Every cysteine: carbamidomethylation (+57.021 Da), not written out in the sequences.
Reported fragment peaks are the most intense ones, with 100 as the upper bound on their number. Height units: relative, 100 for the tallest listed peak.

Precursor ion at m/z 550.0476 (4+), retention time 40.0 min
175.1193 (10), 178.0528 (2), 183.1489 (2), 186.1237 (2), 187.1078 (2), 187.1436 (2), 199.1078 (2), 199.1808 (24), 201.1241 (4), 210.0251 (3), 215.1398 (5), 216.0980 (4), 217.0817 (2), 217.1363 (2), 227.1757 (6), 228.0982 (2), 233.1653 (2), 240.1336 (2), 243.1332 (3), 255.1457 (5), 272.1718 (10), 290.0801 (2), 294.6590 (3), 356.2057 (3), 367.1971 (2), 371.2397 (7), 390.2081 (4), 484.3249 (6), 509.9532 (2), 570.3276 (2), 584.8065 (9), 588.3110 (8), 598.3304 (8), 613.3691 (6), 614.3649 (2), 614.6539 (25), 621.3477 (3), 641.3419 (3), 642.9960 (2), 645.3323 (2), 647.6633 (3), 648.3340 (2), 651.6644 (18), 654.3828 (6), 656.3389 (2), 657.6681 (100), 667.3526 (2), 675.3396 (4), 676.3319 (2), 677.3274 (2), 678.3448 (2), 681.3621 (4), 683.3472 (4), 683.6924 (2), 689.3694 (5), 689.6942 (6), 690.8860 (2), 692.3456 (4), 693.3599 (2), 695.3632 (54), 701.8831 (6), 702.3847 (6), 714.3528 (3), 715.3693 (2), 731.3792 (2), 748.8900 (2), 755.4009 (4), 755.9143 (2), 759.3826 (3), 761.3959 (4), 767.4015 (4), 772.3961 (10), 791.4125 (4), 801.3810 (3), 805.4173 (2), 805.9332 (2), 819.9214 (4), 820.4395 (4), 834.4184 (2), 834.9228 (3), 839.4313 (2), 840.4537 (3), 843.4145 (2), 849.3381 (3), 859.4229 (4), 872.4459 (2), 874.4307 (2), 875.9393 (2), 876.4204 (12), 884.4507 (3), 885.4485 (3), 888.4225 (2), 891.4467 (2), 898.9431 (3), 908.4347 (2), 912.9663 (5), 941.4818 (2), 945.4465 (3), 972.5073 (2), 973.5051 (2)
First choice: LLEGEEERLRLSPSPTSQR
Estimated confidence: 0.99
Could also be: n/a
Mods: none
Chemical formula: C92H157N29O33
Matched intensity: 51%
Backbone bonds with an ion: 11 of 18
Neutral mass: 2196.161 Da
Order not fixed by the main ion series: G4-R8, L9-R10, P15-T16, S17-Q18
Interpreted peaks: y17^3+ 657.6681; y18^3+ 695.3632; y16^3+ 614.6539; a2 199.1808; y1 175.1193; y7 772.3961; y5 588.3110; b2 227.1757; internal LE-CO 215.1398; y16-NH3^2+ 912.9663; y8 859.4229; internal LS 201.1241; y6 675.3396; internal SQ 216.0980; y3 390.2081; y5^2+ 294.6590; internal LE 243.1332; y11^2+ 621.3477; y15-NH3^2+ 884.4507; y9 iso1 973.5051; y9 972.5073; internal PT 199.1078; y12-NH3^2+ 690.8860

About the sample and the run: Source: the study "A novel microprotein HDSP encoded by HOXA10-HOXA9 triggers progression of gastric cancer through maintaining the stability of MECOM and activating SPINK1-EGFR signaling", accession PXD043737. Organism(s): Homo sapiens. The enzyme used for digestion was trypsin. The measurements used Q Exactive HF as the mass spectrometer and HCD for fragmentation.